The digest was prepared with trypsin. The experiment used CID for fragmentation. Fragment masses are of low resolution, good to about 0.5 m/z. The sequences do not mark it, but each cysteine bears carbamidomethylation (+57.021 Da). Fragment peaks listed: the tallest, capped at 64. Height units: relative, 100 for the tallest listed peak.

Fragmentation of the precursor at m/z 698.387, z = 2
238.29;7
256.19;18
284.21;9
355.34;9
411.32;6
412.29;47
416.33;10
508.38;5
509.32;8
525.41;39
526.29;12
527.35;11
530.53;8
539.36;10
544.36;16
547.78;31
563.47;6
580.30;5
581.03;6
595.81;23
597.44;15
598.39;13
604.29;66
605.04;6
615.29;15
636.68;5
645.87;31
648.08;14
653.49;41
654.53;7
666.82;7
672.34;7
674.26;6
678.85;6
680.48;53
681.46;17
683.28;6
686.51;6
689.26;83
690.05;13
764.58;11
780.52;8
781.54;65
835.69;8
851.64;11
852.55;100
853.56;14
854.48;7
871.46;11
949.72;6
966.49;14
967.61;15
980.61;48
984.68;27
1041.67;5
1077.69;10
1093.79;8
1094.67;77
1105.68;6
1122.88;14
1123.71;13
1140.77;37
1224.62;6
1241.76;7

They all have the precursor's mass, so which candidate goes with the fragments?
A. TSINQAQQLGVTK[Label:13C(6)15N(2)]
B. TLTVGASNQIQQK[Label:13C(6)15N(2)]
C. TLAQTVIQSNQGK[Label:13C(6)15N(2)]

Answer: A

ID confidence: 99%
Labelled peaks: 852.55: y8, 689.26: precursor-H2O 2+, 1094.67: y10, 604.29: y11 2+, 781.54: y7, 980.61: y9, 412.29: y4, 653.49: y6, 525.41: y5, 1140.77: b11, 547.78: y10 2+, 984.68: b9, 256.19: y2, 544.36: b5, 615.29: b6, 967.61: b9-NH3, 597.44: b6-H2O, 966.49: b9-H2O, 853.56: y8 isotope, 648.08: y12 2+, 871.46: b8, 764.58: y7-NH3, 1077.69: y10-NH3, 416.33: b4, 355.34: y3, 284.21: b3-H2O, 1241.76: b12, 654.53: y6 isotope, 238.29: y2-H2O, 1224.62: b12-NH3, 1041.67: b10, 508.38: y5-NH3